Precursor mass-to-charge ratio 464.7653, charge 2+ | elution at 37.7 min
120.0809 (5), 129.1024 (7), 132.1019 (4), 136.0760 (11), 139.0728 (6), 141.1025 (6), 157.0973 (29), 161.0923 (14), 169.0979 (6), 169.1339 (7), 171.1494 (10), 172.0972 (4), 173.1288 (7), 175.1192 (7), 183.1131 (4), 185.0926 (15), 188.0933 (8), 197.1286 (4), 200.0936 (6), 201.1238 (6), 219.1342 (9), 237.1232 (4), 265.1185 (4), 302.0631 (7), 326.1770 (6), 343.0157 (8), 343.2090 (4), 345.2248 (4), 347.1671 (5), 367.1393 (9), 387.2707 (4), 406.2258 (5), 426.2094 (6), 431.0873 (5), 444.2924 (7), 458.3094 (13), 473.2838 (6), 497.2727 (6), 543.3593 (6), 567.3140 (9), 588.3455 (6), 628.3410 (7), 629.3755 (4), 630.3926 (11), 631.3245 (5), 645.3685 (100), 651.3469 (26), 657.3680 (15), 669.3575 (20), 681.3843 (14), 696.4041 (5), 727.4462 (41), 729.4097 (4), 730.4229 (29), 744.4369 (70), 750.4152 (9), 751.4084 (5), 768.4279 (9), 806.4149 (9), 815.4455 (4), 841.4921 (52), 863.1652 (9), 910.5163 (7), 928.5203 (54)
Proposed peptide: SPVGNRVTV
P(correct): 99%
Mods: none
Precursor error: +2.4 ppm
Explained intensity: 44%
Source protein: Periodic tryptophan protein 2 homolog (PWP2, Q15269)
Protein positions: 31-39
Labelled peaks: 157.10 (a2); 185.09 (b2); 201.12 (y2-H2O); 219.13 (y2); 406.23 (b8(2+)); 588.35 (y5); 628.34 (y6-NH3); 645.37 (y6); 744.44 (y7); 841.49 (y8); 928.52 (p)

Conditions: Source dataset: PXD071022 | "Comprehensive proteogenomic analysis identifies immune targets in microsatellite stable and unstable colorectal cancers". The origin of the sample is Homo sapiens. The sample: material: primary tumor tissue (colon); clinical group: colorectal adenocarcinoma; extract: HLA class I peptides (W6/32 immunoprecipitation). The peptides were measured without protease digestion. These spectra were measured on Orbitrap Ascend.